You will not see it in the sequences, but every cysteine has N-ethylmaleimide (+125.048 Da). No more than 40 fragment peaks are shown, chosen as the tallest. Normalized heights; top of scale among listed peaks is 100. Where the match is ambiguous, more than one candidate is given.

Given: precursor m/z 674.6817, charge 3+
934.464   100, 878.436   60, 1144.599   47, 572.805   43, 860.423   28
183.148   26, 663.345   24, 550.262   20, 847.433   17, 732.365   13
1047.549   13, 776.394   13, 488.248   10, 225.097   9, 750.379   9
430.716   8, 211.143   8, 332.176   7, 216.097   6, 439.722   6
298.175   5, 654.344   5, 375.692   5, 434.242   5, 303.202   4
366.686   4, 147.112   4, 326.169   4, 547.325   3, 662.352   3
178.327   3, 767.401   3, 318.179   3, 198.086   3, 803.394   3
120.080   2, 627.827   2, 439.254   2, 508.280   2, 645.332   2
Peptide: SHPDLLSQPISANDLMGVK
Match probability: 99%
Also possible: none
Mods: none; Calculated mass: 2021.0252 Da; Precursor mass error: -0.9 ppm; Bond coverage: 14 of 18; Taxon: Rhodotorula toruloides; Neutral mass: 2021.023 Da; Specificity: one end was not made by the enzyme; Residues the ladder does not order: S1-H2, P3-L5, G17-V18
Fragment ions:
* 934.464 = y9
* 878.436 = b8
* 1144.599 = y11
* 572.805 = y11²⁺
* 860.423 = b16²⁺
* 183.148 = PI-CO internal
* 663.345 = b6
* 550.262 = b5
* 847.433 = y8
* 732.365 = b7-H2O
* 1047.549 = y10
* 776.394 = y7
* 488.248 = b9²⁺
* 225.097 = b2
* 750.379 = b7
* 430.716 = b8-H2O²⁺
* 211.143 = PI internal
* 332.176 = b6²⁺
* 216.097 = SQ internal
* 439.722 = b8²⁺
* 298.175 = PIS internal
* 654.344 = PDLLSQ internal
* 375.692 = b7²⁺
* 434.242 = y4
* 303.202 = y3
* 366.686 = b7-H2O²⁺
* 147.112 = y1
* 326.169 = PDL internal
* 547.325 = y5
* 662.352 = y6
* 198.086 = SQ-H2O internal
* 627.827 = y12-H2O²⁺
* 439.254 = PDLL internal
* 645.332 = b6-H2O

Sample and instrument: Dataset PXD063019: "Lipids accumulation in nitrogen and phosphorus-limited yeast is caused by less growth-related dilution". Species listed for the study: Yarrowia lipolytica and Rhodotorula toruloides. Sample conditions: strain: IFO0880; material: cells; method: label-free data-dependent acquisition, Orbitrap Fusion Lumos. Digestion enzyme: trypsin. Tandem mass spectra were obtained by HCD.